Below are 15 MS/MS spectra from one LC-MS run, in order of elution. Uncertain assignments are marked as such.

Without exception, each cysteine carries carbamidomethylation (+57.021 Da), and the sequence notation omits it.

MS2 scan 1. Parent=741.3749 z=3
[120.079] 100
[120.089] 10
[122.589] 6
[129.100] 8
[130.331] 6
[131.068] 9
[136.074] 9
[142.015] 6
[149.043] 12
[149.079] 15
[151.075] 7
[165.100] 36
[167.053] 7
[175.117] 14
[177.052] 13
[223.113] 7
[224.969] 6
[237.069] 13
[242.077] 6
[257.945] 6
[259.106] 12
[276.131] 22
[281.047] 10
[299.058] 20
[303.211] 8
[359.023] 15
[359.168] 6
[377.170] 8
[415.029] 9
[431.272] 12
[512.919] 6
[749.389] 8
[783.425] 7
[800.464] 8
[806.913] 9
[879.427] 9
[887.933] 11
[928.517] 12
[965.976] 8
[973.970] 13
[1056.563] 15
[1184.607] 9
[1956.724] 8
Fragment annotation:
120.079	immonium F
136.074	immonium Y
175.117	y(1)
259.106	b(2)-NH3
276.131	b(2)
303.211	y(2)
359.168	b(3)-H2O
431.272	y(3)
749.389	y(12)²⁺
800.464	y(6)
879.427	y(14)-NH3²⁺
887.933	y(14)²⁺
928.517	y(7)
Top candidate: FQTAYNANQQQQQQLQKR
Reliability: 0.90
Cleavages seen: 8 of 17

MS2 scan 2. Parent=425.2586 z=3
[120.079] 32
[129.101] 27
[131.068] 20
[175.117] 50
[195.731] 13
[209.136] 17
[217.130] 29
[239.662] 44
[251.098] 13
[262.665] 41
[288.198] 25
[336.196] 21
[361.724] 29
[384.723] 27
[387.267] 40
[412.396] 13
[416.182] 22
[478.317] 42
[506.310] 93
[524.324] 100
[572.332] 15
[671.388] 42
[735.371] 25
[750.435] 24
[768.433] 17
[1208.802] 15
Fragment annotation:
120.079	immonium F
175.117	y(1)
262.665	y(4)²⁺
288.198	y(2)
336.196	y(5)²⁺
384.723	y(6)²⁺
387.267	y(3)
478.317	a(4)
506.310	b(4)
524.324	y(4)
671.388	y(5)
750.435	b(6)
768.433	y(6)
Top candidate: IRVHPFHVLR
Reliability: 0.99
Cleavages seen: 6 of 9

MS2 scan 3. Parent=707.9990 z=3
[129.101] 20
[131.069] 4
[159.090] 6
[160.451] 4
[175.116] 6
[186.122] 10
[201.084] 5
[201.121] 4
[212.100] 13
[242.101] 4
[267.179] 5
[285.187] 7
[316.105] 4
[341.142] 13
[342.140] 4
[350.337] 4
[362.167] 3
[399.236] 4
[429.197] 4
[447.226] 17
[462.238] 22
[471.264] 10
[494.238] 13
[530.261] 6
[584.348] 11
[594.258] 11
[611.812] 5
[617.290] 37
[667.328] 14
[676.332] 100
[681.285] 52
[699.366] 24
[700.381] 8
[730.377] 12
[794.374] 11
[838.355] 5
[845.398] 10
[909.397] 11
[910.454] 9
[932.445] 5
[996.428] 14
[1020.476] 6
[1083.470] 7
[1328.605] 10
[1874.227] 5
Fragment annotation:
159.090	immonium W
175.116	y(1)
186.122	b(2)
267.179	b(3)-H2O
285.187	b(3)
341.142	internal-PNE
399.236	internal-VWL
447.226	y(4)
471.264	b(4)
530.261	y(5)-CH4SO
584.348	b(5)
594.258	y(5)
617.290	y(6)-CH4SO
681.285	y(6)
699.366	b(6)
730.377	y(7)-CH4SO
794.374	y(7)
845.398	y(8)-CH4SO
909.397	y(8)
910.454	b(8)
996.428	y(9)
1083.470	y(10)
1328.605	b(12)
Top candidate: GKVWLDPNESSDISM[Oxidation]ANSR
Reliability: 0.99
Cleavages seen: 14 of 18

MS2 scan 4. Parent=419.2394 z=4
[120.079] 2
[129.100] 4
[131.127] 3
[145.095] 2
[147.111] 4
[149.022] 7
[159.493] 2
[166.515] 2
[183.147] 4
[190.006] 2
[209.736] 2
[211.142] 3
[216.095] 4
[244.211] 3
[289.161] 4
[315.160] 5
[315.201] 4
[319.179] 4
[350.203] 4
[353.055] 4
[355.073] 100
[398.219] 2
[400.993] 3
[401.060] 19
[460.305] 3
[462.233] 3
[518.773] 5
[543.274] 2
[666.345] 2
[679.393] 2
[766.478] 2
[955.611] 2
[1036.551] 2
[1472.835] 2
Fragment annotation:
129.100	y(1)-H2O
147.111	y(1)
216.095	b(2)
315.160	b(3)
315.201	y(3)
462.233	y(8)²⁺
518.773	y(9)²⁺
679.393	y(6)
1036.551	y(9)
Top candidate: TNVIPIIEDARHPAK
Reliability: 0.90
Cleavages seen: 7 of 14

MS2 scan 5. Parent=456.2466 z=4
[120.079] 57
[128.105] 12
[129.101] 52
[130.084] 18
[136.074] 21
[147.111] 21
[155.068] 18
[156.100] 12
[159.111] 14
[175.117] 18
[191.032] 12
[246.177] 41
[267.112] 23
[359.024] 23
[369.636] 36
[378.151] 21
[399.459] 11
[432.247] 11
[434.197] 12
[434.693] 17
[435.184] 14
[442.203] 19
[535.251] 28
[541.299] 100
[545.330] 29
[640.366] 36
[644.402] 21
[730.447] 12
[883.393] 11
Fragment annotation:
120.079	b(2)-NH3²⁺
129.101	y(1)-H2O
130.084	y(1)-NH3
147.111	y(1)
246.177	y(2)
442.203	y(7)²⁺
535.251	y(9)²⁺
541.299	b(5)
640.366	b(6)
883.393	y(7)
Top candidate: VRLGDVISVHQCPDVK
Reliability: 0.90
Cleavages seen: 6 of 15

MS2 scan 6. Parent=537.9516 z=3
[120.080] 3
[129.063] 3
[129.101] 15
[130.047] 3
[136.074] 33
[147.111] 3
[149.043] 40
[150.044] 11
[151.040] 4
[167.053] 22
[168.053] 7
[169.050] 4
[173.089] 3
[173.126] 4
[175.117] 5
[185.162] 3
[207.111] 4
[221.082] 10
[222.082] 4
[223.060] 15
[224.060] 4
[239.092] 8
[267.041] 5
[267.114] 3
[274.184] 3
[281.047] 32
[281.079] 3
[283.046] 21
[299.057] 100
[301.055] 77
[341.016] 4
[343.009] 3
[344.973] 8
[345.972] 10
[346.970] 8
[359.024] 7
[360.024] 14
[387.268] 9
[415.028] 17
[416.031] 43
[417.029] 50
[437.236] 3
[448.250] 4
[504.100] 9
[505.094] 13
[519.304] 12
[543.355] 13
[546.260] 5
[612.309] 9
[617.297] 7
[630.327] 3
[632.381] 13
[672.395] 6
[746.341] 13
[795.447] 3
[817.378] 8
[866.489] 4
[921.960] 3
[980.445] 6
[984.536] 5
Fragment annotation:
129.101	y(1)-H2O
136.074	immonium Y
147.111	y(1)
519.304	y(5)
546.260	b(4)
617.297	b(5)
632.381	y(6)
746.341	b(6)
795.447	y(7)
817.378	b(7)
866.489	y(8)
980.445	b(8)
Top candidate: M[Oxidation]REIAEAYLGTTIK
Reliability: 0.90
Cleavages seen: 7 of 13
Probably mixed in: ECLKVPTNEGVLVR (3+, m/z 538.63): y(1) 175.117, y(2) 274.184, y(3) 387.268, y(5) 543.355, y(6) 672.395, y(9) 984.536

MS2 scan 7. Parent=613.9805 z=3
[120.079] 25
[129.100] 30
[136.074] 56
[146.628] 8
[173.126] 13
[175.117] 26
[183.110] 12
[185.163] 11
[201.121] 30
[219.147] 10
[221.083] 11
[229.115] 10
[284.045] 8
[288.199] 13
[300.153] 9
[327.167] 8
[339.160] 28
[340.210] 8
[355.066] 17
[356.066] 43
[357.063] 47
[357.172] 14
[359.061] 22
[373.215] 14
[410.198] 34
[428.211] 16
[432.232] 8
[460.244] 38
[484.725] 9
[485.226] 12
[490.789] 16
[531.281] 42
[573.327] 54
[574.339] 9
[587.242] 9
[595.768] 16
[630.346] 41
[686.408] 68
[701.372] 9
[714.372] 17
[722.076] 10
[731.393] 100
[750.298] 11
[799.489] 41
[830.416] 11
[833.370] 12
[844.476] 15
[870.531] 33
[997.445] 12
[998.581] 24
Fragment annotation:
120.079	immonium F
136.074	immonium Y
175.117	y(1)
219.147	a(2)
288.199	y(2)
531.281	y(4)
630.346	y(5)
714.372	y(6)-NH3
731.393	y(6)
833.370	b(8)
844.476	y(7)
Top candidate: VFDKNGDGYITVNELR
Reliability: 0.90
Cleavages seen: 7 of 15
Probably mixed in: EVQALILSPTR (2+, m/z 613.86): b(2) 229.115, b(3) 357.172, y(3) 373.215, b(4) 428.211, y(4) 460.244, y(5) 573.327, y(6) 686.408, y(7) 799.489, y(8) 870.531, y(9) 998.581

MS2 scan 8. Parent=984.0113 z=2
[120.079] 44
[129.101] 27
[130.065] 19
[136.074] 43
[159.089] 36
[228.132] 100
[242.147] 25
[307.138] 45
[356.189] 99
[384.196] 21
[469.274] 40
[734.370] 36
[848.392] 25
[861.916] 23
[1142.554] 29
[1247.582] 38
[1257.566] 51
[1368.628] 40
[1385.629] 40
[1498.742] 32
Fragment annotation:
120.079	immonium F
129.101	y(1)-H2O
228.132	b(2)
242.147	internal-QL
307.138	y(2)
356.189	b(3)
469.274	b(4)
734.370	y(6)
861.916	y(14)-NH3²⁺
1142.554	y(9)
1257.566	y(10)
1368.628	y(11)-NH3
1385.629	y(11)
1498.742	y(12)
Top candidate: VQQLLQDFFNGKELCK
Reliability: 0.90
Cleavages seen: 8 of 15

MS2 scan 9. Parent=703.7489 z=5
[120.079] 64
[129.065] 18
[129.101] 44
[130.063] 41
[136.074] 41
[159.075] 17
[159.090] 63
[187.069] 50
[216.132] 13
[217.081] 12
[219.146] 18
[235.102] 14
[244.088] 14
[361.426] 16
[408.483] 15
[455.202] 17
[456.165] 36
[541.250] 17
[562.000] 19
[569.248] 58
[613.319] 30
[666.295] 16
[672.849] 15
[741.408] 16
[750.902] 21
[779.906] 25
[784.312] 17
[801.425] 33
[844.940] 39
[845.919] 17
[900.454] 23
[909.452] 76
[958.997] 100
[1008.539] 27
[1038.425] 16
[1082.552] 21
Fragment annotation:
120.079	immonium F
129.065	internal-AG
129.101	y(1)-H2O
159.075	internal-TG
159.090	immonium W
187.069	internal-GE
217.081	internal-ES
244.088	internal-GAD
456.165	b(4)
569.248	b(5)
666.295	b(6)
750.902	y(14)²⁺
801.425	y(15)²⁺
844.940	y(16)²⁺
900.454	y(17)-H2O²⁺
958.997	y(18)²⁺
Top candidate: NPEDIPWGEAGADFVVESTGVFTDKDKAAAHLK
Reliability: 0.60

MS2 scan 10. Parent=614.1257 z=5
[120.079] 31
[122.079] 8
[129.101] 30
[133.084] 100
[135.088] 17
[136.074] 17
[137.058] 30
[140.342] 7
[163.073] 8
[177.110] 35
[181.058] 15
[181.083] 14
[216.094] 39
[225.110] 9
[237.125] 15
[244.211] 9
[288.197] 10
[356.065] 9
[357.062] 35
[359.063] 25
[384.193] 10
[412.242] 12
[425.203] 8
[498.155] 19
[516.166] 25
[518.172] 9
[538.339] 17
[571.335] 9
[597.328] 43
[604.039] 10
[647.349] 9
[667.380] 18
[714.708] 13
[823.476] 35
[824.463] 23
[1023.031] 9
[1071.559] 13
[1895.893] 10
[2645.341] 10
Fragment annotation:
120.079	immonium F
216.094	b(2)
288.197	y(2)
412.242	y(7)²⁺
538.339	y(4)
647.349	y(11)²⁺
667.380	y(5)
714.708	y(19)³⁺
823.476	y(7)
1023.031	y(18)²⁺
1071.559	y(19)²⁺
Top candidate: SQQVFVHVPTEIAAHEVEEIGVEHLLR
Reliability: 0.60

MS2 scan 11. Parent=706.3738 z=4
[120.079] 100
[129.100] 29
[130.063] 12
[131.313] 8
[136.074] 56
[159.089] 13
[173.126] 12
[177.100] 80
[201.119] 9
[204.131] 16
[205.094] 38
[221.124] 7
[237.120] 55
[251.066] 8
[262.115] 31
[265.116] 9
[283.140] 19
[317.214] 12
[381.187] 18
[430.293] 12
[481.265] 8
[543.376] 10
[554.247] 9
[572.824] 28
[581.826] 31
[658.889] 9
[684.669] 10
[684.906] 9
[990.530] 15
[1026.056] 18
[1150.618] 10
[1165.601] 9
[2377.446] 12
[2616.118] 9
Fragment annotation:
120.079	immonium F
129.100	y(1)-H2O
136.074	immonium Y
173.126	internal-VT-CO
177.100	a(2)
201.119	internal-VT
204.131	y(2)
205.094	b(2)
237.120	internal-TY-CO
262.115	b(3)
265.116	internal-TY
317.214	y(3)
430.293	y(4)
543.376	y(5)
990.530	y(18)²⁺
1026.056	y(19)²⁺
Top candidate: GFGFVTYADSSVVDKVIQDNHIIIGK
Reliability: 0.90
Cleavages seen: 8 of 25

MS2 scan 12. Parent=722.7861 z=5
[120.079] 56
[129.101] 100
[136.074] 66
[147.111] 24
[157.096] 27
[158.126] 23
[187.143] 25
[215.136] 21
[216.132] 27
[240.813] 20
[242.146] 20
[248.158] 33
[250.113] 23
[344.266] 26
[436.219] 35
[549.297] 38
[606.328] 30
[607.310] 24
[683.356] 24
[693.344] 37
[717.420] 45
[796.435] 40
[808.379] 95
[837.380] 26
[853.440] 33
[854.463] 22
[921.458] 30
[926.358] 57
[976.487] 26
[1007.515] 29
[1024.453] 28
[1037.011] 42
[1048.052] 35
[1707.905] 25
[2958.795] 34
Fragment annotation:
120.079	immonium F
129.101	y(1)-H2O
147.111	y(1)
216.132	b(2)
248.158	y(2)
436.219	y(4)
549.297	y(5)
606.328	y(6)
683.356	b(12)²⁺
693.344	y(7)
796.435	b(14)²⁺
808.379	y(8)
921.458	y(9)
Top candidate: SKLDGQPELFIHIIPDKTNNTLTIIDSGIGMTK
Reliability: 0.90
Cleavages seen: 11 of 32

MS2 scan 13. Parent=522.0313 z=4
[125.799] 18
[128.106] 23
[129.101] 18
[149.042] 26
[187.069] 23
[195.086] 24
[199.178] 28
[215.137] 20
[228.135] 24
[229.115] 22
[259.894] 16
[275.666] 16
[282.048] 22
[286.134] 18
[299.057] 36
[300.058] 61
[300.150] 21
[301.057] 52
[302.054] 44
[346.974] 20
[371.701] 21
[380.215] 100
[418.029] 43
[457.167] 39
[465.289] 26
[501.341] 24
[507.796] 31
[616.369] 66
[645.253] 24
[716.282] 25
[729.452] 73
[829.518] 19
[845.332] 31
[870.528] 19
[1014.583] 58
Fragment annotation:
129.101	y(1)-H2O
195.086	b(2)
286.134	internal-DAV
300.150	internal-IDA
501.341	y(4)
507.796	y(9)²⁺
616.369	y(5)
645.253	b(6)
716.282	b(7)
729.452	y(6)
845.332	b(8)
1014.583	y(9)
Top candidate: GHYTEGAELIDAVLDVVRK
Reliability: 0.90
Cleavages seen: 8 of 18

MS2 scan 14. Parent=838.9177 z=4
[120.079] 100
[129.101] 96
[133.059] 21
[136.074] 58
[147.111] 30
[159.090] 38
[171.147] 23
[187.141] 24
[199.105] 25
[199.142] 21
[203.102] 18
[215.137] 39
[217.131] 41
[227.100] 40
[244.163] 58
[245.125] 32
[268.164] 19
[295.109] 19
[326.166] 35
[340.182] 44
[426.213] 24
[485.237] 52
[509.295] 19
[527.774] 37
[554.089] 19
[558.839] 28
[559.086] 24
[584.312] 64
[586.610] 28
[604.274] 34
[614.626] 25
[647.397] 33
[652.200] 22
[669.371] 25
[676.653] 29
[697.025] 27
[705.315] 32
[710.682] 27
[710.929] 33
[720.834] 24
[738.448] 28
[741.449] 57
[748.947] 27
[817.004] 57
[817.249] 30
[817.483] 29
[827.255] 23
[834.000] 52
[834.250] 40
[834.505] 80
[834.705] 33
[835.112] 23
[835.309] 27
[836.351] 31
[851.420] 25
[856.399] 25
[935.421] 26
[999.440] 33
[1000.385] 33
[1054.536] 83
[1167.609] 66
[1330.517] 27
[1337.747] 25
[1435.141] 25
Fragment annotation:
120.079	immonium F
129.101	y(1)-H2O
136.074	immonium Y
147.111	y(1)
171.147	a(2)
199.142	b(2)
527.774	b(9)²⁺
584.312	b(10)²⁺
604.274	y(4)
669.371	b(12)²⁺
705.315	y(5)
836.351	y(6)
935.421	y(7)-CH4SO
999.440	y(7)
1054.536	b(9)
1167.609	b(10)
1337.747	b(12)
Top candidate: VVLQRDDVELVAVNDPFITTEYMTYM[Oxidation]FK
Reliability: 0.90
Cleavages seen: 9 of 27

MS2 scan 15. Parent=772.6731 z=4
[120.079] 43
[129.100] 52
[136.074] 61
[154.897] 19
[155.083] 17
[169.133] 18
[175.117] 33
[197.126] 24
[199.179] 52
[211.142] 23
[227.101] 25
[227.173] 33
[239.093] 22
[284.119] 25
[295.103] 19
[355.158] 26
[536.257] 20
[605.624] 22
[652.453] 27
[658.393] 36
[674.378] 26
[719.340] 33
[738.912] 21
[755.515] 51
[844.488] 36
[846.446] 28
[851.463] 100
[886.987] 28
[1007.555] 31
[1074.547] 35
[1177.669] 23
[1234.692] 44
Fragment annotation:
136.074	immonium Y
169.133	internal-PV-CO
175.117	y(1)
197.126	internal-PV
199.179	a(2)
227.101	internal-EP
227.173	b(2)
284.119	internal-PEG
355.158	internal-APEG
658.393	y(5)
674.378	y(12)²⁺
719.340	internal-PVYMVE
844.488	y(7)
846.446	b(7)
851.463	y(16)²⁺
886.987	y(17)²⁺
1007.555	y(8)
1074.547	b(9)
1177.669	y(10)
1234.692	y(11)
Top candidate: LLEPVYMVEIQAPEGALGGIYSVLNQKR
Reliability: 0.90
Cleavages seen: 12 of 27

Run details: The sample was obtained from Arabidopsis thaliana. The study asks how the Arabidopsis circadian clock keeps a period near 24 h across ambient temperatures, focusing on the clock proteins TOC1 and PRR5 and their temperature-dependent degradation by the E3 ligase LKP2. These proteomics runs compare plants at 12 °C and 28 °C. Enzyme used for proteolysis: trypsin. Instrument and fragmentation method: Orbitrap Exploris 480, HCD.